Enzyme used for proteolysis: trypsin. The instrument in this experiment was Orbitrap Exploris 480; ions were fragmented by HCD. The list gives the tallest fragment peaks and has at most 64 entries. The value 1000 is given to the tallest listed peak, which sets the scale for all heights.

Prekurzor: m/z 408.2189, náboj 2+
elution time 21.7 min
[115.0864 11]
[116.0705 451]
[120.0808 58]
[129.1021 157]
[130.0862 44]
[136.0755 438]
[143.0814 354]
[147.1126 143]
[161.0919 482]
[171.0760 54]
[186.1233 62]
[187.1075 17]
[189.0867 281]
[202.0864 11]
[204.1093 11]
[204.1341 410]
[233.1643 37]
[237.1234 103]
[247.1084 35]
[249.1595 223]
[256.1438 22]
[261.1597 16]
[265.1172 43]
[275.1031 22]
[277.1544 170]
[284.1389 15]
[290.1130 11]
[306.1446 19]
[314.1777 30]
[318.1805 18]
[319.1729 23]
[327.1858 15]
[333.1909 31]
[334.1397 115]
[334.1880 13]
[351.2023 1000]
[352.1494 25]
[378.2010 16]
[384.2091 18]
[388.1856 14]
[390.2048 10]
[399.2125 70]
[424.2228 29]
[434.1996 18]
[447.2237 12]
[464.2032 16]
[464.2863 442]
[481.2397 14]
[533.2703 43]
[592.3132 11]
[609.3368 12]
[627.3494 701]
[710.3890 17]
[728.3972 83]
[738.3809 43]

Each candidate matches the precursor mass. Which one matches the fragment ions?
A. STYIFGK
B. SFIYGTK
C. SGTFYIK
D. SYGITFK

Chosen: A (STYIFGK). The b and y ions that match come to 9 for A, 2 for B, 2 for C and 2 for D.

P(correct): 99%
Marked peaks: 120.0808 = Imm-F; 129.1021 = y1-H2O; 130.0862 = y1-NH3; 136.0755 = Imm-Y; 147.1126 = y1; 161.0919 = a2; 171.0760 = b2-H2O; 186.1233 = y2-H2O; 187.1075 = y2-NH3; 189.0867 = b2; 204.1341 = y2; 233.1643 = internal-IF-CO; 237.1234 = internal-TY-CO; 247.1084 = internal-TY-H2O; 249.1595 = internal-YI-CO; 261.1597 = internal-IF; 265.1172 = internal-TY; 277.1544 = internal-YI; 314.1777 = y5++; 318.1805 = internal-IFG; 333.1909 = y3-H2O; 334.1397 = b3-H2O; 351.2023 = y3; 352.1494 = b3; 378.2010 = internal-TYI; 399.2125 = prec-H2O++; 424.2228 = internal-YIF; 447.2237 = b4-H2O; 464.2863 = y4; 627.3494 = y5; 710.3890 = y6-H2O; 728.3972 = y6